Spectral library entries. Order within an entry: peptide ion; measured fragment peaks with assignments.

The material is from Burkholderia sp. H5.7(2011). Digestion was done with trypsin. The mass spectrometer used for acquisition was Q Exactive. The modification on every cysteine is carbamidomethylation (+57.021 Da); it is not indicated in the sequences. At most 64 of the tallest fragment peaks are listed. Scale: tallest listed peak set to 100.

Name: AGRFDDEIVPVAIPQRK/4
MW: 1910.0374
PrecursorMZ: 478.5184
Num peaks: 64
136.076 1
143.118 2 internal VA-CO
147.113 4 y1
157.134 4
158.093 2
169.134 58 internal VP-CO
171.113 4 internal VA
175.120 4
177.103 3
185.165 6 internal IV-CO
197.129 39 internal VP
201.123 3
213.160 2 internal IV
229.120 2
245.077 3 internal DE
264.666 9 y4 2+
268.166 49 internal PVA
274.136 1 b5 2+
285.167 3 b3
303.527 16 y8 3+
331.649 3 b6 2+
353.255 12
356.729 4 y6 2+
367.232 4 internal VPVA
381.250 9 internal PVAI
382.172 3
382.216 2
390.741 3
396.171 4 b7 2+
400.231 15
406.262 6 y7 2+
429.710 3
431.264 9
438.714 5
454.788 61 y8 2+
476.227 3 internal GRFD
480.316 1
504.321 9 y9 2+
511.299 7 y4-NH3
513.313 3
528.326 95 y4
547.261 10 b5
584.353 11
590.299 1
591.254 4
641.411 17 y5
643.844 4
644.265 1
662.290 38 b6
683.417 3
712.447 72 y6
720.294 4
763.340 10 a7
773.316 3 b7-H2O
780.474 2
791.333 100 b7
811.515 20 y7
876.423 13 a8
886.400 3 b8-H2O
890.408 5
904.417 54 b8
908.569 10 y8
975.493 4 a9
1003.482 8 b9
Confidence in the match: high, 99%